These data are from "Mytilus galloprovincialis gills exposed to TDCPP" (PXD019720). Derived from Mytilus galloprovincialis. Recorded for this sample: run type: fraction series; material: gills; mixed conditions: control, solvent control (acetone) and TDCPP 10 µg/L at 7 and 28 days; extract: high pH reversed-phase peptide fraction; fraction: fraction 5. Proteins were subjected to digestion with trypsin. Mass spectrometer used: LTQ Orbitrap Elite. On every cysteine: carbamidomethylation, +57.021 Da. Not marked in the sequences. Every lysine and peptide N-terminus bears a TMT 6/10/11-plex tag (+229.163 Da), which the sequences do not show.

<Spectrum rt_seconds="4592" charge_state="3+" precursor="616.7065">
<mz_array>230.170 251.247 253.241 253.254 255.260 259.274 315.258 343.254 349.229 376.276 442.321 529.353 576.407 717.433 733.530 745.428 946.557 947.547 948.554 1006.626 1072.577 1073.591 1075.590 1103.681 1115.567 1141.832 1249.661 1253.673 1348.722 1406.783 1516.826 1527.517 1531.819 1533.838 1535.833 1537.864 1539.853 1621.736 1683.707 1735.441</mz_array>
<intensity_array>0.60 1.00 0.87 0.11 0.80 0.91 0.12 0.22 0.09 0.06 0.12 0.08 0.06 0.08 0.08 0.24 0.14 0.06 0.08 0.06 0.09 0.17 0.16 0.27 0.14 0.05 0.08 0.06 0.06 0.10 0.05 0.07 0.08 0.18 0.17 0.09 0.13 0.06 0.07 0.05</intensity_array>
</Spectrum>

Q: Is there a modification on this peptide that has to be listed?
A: No modifications to list.

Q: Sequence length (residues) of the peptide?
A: 11 residues.

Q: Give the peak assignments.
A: 230.170 [whole tag], 1103.681 [y6], 745.428 [b5], 343.254 [b1], 1115.567 [b9], 442.321 [b2], 315.258 [a1], 1406.783 [y9], 733.530 [y2], 529.353 [b3], 717.433 [a5], 376.276 [y1], 1006.626 [y5]

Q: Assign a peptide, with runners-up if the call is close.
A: LVSSEPSADKK (prob. 0.99)

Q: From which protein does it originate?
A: Cilia- and flagella-associated protein 251 (MGAL_10B054401, A0A8B6G5Z8), residues 438 to 448 (shared; other genes: 1).

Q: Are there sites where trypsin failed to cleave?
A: 1 altogether: after K10.

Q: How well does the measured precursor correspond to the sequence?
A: By calculation the m/z is 616.7064, which means an error of +0.2 ppm.